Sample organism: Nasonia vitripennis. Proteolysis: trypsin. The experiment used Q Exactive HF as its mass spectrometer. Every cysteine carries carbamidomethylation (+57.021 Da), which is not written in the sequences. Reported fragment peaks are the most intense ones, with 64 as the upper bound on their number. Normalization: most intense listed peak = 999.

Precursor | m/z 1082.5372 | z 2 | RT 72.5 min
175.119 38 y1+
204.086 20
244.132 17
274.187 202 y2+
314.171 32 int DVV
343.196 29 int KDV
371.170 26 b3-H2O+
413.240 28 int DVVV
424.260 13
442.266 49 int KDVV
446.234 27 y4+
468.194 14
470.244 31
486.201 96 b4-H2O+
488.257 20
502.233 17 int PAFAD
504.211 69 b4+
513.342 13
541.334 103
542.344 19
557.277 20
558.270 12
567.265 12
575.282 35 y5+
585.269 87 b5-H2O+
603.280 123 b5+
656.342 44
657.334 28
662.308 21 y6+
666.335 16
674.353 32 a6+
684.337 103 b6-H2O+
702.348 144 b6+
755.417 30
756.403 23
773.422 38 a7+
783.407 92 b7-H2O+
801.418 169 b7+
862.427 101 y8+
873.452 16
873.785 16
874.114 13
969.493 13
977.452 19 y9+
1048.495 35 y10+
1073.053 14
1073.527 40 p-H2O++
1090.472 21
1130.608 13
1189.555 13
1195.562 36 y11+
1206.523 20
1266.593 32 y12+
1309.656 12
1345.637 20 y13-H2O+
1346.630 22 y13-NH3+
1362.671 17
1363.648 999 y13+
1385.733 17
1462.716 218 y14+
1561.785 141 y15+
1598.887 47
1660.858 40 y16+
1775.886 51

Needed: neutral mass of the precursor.
A neutral mass of 2163.060 Da follows from (m/z − 1.00728) × 2.

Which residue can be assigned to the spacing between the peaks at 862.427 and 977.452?
They sit 115.025 apart, and that matches aspartate (D) (residue mass 115.027).

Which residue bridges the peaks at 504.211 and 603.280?
The observed gap, 99.069, agrees with the residue mass of valine (V), 99.068.

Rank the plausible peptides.
EMKDVVVPAFADSISEGDVR
Reliability: confident

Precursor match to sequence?
With a calculated m/z of 1082.5332, the error comes to +3.7 ppm.

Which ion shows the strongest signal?
m/z 1363.648 is labelled y13+, which refers to the last 13 residues (PAFADSISEGDVR), charge 1+.

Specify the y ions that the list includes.
y1, y2, y4, y5, y6, y8, y9, y10, y11, y12, y13, y14, y15 and y16.